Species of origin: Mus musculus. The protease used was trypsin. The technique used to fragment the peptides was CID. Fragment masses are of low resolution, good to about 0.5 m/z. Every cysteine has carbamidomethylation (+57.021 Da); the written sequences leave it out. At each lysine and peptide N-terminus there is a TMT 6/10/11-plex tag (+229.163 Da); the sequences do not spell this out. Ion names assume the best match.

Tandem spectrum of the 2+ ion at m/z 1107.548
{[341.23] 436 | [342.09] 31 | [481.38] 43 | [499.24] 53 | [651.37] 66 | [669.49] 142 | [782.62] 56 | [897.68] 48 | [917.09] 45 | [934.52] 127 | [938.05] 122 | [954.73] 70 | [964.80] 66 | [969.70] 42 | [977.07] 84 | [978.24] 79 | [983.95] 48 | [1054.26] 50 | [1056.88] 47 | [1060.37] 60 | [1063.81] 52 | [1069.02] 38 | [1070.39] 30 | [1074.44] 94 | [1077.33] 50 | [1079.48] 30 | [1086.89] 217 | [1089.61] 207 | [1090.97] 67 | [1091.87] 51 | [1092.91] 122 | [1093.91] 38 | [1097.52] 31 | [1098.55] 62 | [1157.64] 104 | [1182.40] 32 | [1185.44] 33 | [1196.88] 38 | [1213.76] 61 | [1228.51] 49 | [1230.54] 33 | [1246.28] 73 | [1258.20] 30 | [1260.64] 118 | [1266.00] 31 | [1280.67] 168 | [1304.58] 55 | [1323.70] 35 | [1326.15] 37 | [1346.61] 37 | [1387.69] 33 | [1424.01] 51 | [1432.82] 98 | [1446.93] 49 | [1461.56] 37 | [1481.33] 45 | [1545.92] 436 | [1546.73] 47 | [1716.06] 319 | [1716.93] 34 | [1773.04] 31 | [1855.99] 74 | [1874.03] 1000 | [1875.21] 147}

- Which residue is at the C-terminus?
  Glutamine (Q)

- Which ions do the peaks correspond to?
  341.23 y3 | 481.38 y5-H2O | 499.24 y5 | 651.37 y7-H2O | 669.49 y7 | 782.62 y8 | 897.68 y9 | 934.52 b6 | 954.73 y10 | 1097.52 b7 | 1260.64 b8 | 1280.67 y12 | 1432.82 b10 | 1545.92 b11 | 1546.73 b11+i | 1716.06 b13 | 1716.93 b13+i | 1773.04 b14 | 1855.99 b15-H2O | 1874.03 b15 | 1875.21 b15+i

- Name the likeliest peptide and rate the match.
  NYLDAQYYGDIGIGTPPQ
Match probability: 99%

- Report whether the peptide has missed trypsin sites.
  The peptide contains none.

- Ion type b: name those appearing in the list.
  b6, b7, b8, b10, b11, b13, b14 and b15.